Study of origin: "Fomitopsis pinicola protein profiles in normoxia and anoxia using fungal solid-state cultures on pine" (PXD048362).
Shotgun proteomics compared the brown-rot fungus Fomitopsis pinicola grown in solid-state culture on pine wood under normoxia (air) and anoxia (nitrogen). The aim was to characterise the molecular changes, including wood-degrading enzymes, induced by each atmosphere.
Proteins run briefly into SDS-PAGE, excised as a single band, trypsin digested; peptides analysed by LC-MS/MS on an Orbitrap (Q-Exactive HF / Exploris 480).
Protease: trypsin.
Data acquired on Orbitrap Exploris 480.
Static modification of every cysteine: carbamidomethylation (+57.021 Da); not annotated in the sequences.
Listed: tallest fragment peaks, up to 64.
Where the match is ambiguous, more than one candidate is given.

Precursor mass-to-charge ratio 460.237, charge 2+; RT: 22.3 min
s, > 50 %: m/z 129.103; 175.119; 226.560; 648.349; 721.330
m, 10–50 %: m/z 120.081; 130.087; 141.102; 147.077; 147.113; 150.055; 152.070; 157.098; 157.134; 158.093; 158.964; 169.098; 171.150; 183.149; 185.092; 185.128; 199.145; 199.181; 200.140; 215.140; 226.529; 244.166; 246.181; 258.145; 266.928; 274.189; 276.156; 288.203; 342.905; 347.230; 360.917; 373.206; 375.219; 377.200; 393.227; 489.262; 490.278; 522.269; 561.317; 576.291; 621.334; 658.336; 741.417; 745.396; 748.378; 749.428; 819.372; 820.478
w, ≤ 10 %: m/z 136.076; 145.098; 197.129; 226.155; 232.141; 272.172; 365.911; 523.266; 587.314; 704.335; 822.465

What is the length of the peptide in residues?
9 amino acid residues.

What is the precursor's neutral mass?
M = (m/z − 1.00728) × 2 = 918.459 Da.

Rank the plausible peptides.
SSPSAIAMR
Confidence: 0.99

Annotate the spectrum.
147.08: a2 | 158.09: y1-NH3 | 175.12: y1 | 373.21: y7 2+ | 377.20: y3 | 490.28: y4 | 561.32: y5 | 648.35: y6 | 745.40: y7

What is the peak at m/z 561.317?
That's y5 at m/z 561.317, in other words the last 5 residues (AIAMR), charge 1+.

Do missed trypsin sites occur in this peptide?
None were missed.

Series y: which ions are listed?
y1, y3, y4, y5, y6 and y7.

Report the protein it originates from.
Homoserine acetyltransferase (DAEQUDRAFT_685613, A0A165SW12, Daedalea quercina), residues 268 to 276; number of other genes with the same peptide: 1.